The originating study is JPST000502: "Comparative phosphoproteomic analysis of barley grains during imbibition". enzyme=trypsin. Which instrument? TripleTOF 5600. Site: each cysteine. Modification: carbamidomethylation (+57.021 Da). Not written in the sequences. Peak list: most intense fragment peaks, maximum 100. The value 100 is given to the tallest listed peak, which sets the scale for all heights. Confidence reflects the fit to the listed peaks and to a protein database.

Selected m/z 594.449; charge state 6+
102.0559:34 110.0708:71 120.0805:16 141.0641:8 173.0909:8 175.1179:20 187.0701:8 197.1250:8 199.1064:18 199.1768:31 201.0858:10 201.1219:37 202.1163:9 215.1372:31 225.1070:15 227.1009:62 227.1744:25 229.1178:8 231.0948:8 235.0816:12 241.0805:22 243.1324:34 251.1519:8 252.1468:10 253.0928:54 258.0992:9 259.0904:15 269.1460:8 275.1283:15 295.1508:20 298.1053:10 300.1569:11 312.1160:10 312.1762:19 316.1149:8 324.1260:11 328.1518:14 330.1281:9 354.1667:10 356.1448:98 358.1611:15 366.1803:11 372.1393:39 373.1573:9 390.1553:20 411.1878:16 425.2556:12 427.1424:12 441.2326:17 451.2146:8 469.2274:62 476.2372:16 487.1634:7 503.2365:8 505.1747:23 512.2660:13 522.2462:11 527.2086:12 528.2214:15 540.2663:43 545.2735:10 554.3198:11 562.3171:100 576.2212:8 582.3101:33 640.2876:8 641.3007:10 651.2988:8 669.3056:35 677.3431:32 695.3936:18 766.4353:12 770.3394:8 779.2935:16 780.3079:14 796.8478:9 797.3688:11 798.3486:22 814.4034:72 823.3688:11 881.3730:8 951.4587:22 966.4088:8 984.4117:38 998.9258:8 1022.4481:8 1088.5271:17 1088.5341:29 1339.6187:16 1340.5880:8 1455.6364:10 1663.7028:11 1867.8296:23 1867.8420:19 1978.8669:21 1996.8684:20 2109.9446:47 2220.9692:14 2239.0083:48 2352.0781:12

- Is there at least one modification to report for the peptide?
  No reportable modification.

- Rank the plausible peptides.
  - LLPEELAEEADLELEGFAHDHDHHHDHIHR | secure, 99%

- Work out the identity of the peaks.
  y4 (562.3171), int. PEE (356.1448), y6 (814.4034), Imm-H (110.0708), int. LPEE (469.2274), y18 (2239.0083), y17 (2109.9446), int. PEELA (540.2663), int. PEELAE (669.3056), Imm-E (102.0559), b5 (582.3101), y5 (677.3431), a2 (199.1768), b2 (227.1744), y15 (1867.8296), int. HDHD (505.1747), y7 (951.4587), y16-H2O (1978.8669), y16 (1996.8684), y1 (175.1179), y2-NH3 (295.1508), y2 (312.1762), b6 (695.3936), y8 (1088.5271), Imm-F (120.0805), y7++ (476.2372), int. DLE (358.1611), y18-H2O (2220.9692), b7 (766.4353), y3 (425.2556), int. HDHH (527.2086), y19 (2352.0781), y13-H2O++ (823.3688), y13 (1663.7028), y6-NH3 (797.3688), a5 (554.3198), int. AHD (324.1260), y11 (1455.6364), int. AEE-H2O (312.1160), y12++ (796.8478), int. AEE (330.1281), y16++ (998.9258), y10 (1340.5880), int. EAD (316.1149), int. HDHI (503.2365)

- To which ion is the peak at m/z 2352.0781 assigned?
  The ion at m/z 2352.0781 is y19, corresponding to the last 19 residues (LELEGFAHDHDHHHDHIHR), charge 1+.

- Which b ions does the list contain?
  b2, b5, b6 and b7.